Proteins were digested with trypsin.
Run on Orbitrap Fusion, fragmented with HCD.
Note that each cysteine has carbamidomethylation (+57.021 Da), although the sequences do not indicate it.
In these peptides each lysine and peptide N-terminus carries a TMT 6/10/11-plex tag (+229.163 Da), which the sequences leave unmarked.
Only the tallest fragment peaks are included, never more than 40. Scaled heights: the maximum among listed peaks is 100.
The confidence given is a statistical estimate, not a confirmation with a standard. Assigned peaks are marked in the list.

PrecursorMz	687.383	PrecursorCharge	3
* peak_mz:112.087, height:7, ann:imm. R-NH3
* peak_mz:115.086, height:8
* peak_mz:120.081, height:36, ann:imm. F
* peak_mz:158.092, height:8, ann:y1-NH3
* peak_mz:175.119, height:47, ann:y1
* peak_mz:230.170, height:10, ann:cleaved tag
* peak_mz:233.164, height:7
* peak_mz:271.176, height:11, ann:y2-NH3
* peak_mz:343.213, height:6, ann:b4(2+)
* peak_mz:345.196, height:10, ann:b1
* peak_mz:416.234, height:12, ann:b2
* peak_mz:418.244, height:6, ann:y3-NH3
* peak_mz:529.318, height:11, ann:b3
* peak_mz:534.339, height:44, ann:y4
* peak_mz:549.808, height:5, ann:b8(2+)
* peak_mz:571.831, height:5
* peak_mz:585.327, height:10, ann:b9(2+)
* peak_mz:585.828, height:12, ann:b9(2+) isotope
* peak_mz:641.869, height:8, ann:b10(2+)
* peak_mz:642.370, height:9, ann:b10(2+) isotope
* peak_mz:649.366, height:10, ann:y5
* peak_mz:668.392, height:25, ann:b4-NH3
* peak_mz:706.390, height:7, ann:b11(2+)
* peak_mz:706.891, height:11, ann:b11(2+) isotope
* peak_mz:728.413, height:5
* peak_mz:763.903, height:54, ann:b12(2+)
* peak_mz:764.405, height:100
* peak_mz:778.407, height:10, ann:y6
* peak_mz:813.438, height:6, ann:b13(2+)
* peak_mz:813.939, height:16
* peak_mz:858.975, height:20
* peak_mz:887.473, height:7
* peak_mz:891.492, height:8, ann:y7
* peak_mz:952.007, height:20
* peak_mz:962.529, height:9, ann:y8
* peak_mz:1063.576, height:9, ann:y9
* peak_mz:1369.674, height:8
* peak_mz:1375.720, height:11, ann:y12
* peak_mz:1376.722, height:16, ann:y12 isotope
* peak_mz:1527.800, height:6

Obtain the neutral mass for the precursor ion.
Using (m/z − 1.00728) × 3, the mass is 2059.127 Da.

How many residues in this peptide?
The peptide has 16 residues.

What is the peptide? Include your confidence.
DALRPSQTAIEDVFIR (almost certain, 99%)

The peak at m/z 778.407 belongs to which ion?
The annotation at m/z 778.407 is y6, which stands for the last 6 residues (EDVFIR), charge 1+.

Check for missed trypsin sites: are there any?
The peptide contains none.